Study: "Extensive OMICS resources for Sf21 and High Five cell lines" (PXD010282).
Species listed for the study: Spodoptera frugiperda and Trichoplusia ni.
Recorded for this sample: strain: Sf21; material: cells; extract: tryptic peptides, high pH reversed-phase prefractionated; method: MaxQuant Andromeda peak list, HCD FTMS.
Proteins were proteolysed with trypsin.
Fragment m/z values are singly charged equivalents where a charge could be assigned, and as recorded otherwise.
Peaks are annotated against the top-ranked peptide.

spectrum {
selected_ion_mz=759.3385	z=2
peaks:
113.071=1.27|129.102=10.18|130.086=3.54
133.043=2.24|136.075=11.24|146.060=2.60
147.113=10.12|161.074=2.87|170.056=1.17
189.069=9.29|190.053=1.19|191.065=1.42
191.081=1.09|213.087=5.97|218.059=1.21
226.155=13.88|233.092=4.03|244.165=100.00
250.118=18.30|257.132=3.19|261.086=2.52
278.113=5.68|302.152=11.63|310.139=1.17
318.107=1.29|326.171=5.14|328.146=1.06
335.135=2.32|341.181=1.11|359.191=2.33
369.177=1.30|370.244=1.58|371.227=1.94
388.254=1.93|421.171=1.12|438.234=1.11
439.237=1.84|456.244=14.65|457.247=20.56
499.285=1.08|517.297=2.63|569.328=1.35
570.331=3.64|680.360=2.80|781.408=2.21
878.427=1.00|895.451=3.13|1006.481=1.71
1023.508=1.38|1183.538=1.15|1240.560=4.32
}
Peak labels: [(147.113, "y1 +K"), (388.254, "y3 +QI"), (517.297, "y4 +E"), (680.360, "y5 +Y"), (781.408, "y6 +T"), (895.451, "y7 +N"), (1023.508, "y8 +Q"), (1183.538, "y9 +C[Carbamidomethyl]"), (1240.560, "y10 +G"), (278.113, "b2 +NY"), (335.135, "b3 +G"), (129.102, "y1-H2O"), (130.086, "y1-NH3"), (370.244, "y3-H2O"), (371.227, "y3-NH3"), (499.285, "y4-H2O"), (878.427, "y7-NH3"), (1006.481, "y8-NH3"), (261.086, "b2-NH3"), (318.107, "b3-NH3"), (250.118, "a2"), (421.171, "YEQ internal"), (133.043, "imm. C(cam)"), (136.075, "imm. Y")]
Shortlist:
1) NYGC[Carbamidomethyl]QNTYEQIK 99%
Calculated mass: 1516.6616 Da
Mass error: +0.5 ppm
Share of listed intensity explained: 31%
Stretches of unproven order: N1-Y2, Q10-I11